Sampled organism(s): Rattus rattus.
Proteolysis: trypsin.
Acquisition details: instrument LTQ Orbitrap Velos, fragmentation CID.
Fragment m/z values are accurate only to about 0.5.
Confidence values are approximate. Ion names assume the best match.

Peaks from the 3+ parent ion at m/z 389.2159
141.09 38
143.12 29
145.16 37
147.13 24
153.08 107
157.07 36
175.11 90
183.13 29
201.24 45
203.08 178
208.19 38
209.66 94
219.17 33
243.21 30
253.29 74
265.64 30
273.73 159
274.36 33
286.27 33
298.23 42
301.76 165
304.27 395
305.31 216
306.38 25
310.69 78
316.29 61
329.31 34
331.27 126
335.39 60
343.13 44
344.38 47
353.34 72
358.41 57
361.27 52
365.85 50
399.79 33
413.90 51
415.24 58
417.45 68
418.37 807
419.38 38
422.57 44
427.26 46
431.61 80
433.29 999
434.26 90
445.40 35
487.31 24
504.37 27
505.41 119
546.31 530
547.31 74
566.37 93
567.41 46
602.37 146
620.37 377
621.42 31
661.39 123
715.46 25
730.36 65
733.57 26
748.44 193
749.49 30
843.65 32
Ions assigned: {"175.11": "y1", "273.73": "y4^2", "286.27": "y2-18", "304.27": "y2", "331.27": "y5^2", "415.24": "y3-18", "418.37": "b1", "419.38": "b1 isotope", "433.29": "y3", "434.26": "y3 isotope", "505.41": "b2", "546.31": "y4", "547.31": "y4 isotope", "602.37": "b3-18", "620.37": "b3", "621.42": "b3 isotope", "661.39": "y5", "715.46": "b4-18", "733.57": "b4", "748.44": "y6", "749.49": "y6 isotope"}
Putative peptide: [iTRAQ8plex]-ISDLEER
Est. probability: 0.85
Could also be: [iTRAQ8plex]-LSDLEER (prob. 0.05); [iTRAQ8plex]-LSDIEER (prob. 0.05)
Modifications: an iTRAQ 8-plex tag on the N-terminus
Error: -3.0 ppm
Precursor neutral mass: 1164.626 Da
Order not fixed by the main ion series: none